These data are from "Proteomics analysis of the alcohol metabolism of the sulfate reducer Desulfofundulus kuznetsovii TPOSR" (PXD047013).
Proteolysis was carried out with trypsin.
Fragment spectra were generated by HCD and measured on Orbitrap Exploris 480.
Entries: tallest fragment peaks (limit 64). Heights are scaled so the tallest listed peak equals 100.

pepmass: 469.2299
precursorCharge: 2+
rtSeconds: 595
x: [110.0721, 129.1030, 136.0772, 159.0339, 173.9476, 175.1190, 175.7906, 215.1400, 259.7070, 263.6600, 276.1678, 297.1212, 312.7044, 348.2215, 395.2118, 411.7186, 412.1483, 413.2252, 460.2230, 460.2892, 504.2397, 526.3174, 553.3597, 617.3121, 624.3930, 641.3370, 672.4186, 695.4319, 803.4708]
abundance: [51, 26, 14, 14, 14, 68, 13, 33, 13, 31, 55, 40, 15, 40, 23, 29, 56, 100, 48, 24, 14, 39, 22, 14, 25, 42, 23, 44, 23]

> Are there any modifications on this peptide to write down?
Yes, modified as follows: cyclisation to pyroglutamate on the N-terminus.

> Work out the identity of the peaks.
175.1190: y1; 276.1678: y2; 413.2252: y3; 526.3174: y4; 263.6600: y4^2; 641.3370: y5; 297.1212: b3; 412.1483: b4; 395.2118: y3-H2O; 460.2230: prec-H2O^2; 110.0721: immonium H

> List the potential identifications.
* [-17.0265]-QGQDIHTR (prob. 99%)